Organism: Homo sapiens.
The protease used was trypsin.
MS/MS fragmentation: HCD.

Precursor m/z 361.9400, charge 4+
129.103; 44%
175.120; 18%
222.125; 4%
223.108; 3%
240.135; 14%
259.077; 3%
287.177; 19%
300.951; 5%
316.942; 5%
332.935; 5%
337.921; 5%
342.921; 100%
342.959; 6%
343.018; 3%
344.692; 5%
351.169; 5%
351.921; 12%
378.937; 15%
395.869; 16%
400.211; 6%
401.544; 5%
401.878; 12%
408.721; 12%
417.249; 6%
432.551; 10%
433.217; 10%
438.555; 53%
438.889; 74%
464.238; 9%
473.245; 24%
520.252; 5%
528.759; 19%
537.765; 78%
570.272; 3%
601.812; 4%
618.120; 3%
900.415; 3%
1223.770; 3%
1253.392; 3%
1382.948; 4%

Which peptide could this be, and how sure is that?
LEKEEQDRLER (highly likely)

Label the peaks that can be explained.
175.12 (y1), 287.18 (y4++), 344.69 (y5++), 400.21 (y6-NH3++), 401.54 (y9+++), 408.72 (y6++), 417.25 (y3), 464.24 (y7-H2O++), 473.25 (y7++), 528.76 (y8-H2O++), 537.77 (y8++), 601.81 (y9++)

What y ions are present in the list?
y1, y3, y4, y5, y6, y7, y8 and y9.

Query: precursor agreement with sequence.
The theoretical m/z is 361.9402, which gives an error of -0.6 ppm.